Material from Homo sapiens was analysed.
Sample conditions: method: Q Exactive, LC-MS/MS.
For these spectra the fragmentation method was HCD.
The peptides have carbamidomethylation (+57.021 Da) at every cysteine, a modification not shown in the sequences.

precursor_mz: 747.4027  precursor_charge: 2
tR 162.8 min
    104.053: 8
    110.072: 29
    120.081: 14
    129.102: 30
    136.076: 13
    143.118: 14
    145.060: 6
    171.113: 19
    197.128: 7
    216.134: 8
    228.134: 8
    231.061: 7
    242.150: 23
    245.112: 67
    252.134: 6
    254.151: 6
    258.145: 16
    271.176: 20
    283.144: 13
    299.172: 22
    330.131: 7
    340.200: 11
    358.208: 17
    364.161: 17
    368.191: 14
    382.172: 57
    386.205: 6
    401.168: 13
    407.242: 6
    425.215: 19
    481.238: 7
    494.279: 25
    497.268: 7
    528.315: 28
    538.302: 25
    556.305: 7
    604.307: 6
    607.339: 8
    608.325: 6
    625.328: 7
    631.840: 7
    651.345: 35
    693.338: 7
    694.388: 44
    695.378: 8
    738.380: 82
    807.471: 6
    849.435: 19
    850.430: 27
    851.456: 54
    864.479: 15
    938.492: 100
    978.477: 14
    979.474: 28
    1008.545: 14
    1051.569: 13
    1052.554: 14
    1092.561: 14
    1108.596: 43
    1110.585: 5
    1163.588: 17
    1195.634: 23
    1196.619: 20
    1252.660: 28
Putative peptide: AGLGSGLSLSGLVHPE, probability 99%
Modifications: none
Calculated monoisotopic mass: 1492.7886 Da
Cleavages seen: 11 of 15
Species: Homo sapiens
Ions assigned: y9 = 938.492, y7 = 738.380, y2 = 245.112, y3 = 382.172, y8 = 851.456, y11 = 1108.596, y6 = 651.345, imm. H = 110.072, y13 = 1252.660, a7 = 528.315, b7-H2O = 538.302, b3 = 242.150, y12 = 1195.634, b4 = 299.172, a4 = 271.176, b6-H2O = 425.215, int(GL) = 171.113, y3-H2O = 364.161, a5 = 358.208, int(LGS) = 258.145, b5-H2O = 368.191, int(GL-CO) = 143.118, y10 = 1051.569, int(GLG) = 228.134, b7 = 556.305, y4 = 481.238, b8-H2O = 625.328, int(GLVH) = 407.242, b5 = 386.205, int(GS) = 145.060